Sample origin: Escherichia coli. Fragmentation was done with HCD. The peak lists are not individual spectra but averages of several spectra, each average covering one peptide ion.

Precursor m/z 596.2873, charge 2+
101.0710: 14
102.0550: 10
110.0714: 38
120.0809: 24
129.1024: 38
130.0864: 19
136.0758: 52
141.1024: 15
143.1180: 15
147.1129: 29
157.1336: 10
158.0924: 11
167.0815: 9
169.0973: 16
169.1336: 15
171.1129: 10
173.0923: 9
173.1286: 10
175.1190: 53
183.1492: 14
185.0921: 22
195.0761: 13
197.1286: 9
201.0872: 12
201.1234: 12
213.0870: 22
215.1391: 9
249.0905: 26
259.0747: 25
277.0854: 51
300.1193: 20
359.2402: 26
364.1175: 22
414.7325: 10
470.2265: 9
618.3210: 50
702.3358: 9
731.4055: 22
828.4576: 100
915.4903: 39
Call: M(+15.99)ESPLGSDLAR, high, 99%
Mods: oxidation on M1; Formula: C48H82N14O19S; Calculated mass: 1190.5601 Da; Explained intensity: 60%; Bonds covered: 6 of 10; Protein's organism: Escherichia coli; Residues whose order the peaks leave open: M1-E2, G6-D8, L9-A10
Matched peaks:
- y1, 175.1190
- y3, 359.2402
- y6, 618.3210
- y7, 731.4055
- y8, 828.4576
- y8++, 414.7325
- y9, 915.4903
- b2, 277.0854
- b3, 364.1175
- y1-NH3, 158.0924
- b2-CH4SO, 213.0870
- b2-H2O, 259.0747
- b3-CH4SO, 300.1193
- a2, 249.0905
- internal LG-CO, 143.1180
- internal SP-H2O, 167.0815
- internal LG, 171.1129
- internal SP, 185.0921
- internal PLGSD, 470.2265
- Imm-E, 102.0550